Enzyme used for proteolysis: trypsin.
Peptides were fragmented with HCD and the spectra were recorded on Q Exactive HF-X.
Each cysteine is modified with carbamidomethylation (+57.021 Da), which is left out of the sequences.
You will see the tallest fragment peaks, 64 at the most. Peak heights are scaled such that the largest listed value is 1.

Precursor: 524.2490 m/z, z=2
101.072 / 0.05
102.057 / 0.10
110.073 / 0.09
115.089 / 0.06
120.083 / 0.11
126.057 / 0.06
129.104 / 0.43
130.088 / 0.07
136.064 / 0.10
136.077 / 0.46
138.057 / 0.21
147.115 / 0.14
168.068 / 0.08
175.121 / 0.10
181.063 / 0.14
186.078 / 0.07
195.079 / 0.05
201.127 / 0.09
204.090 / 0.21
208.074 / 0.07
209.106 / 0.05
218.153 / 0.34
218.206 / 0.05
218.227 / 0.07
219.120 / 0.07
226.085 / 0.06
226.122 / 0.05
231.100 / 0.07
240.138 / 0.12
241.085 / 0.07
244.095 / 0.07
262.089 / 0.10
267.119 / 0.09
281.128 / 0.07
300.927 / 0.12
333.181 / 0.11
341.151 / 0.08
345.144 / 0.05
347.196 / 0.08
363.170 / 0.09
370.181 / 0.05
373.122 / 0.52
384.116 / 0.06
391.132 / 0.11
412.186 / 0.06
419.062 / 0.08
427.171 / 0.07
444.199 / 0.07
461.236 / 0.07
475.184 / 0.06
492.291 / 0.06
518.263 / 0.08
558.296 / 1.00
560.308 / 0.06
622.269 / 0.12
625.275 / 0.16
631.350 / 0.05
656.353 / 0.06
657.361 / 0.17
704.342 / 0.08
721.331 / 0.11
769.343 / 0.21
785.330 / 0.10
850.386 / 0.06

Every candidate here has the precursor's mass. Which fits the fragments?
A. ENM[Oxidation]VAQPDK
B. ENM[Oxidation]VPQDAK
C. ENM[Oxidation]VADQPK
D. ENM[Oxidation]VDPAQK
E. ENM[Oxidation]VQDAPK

B - ENM[Oxidation]VPQDAK. Matched fragment ions of the b and y series: 5 for A, 8 for B, 5 for C, 5 for D and 5 for E.

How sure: near certain, 99%
Peak annotations: 147.115 is y1 +K | 218.153 is y2 +A | 333.181 is y3 +D | 461.236 is y4 +Q | 558.296 is y5 +P | 657.361 is y6 +V | 244.095 is b2 +EN | 391.132 is b3 +M[Oxidation] | 129.104 is y1-H2O | 130.088 is y1-NH3 | 201.127 is y2-NH3 | 226.085 is b2-H2O | 373.122 is b3-H2O | 102.057 is a1 | 341.151 is int. PQD | 412.186 is int. PQDA | 101.072 is immonium Q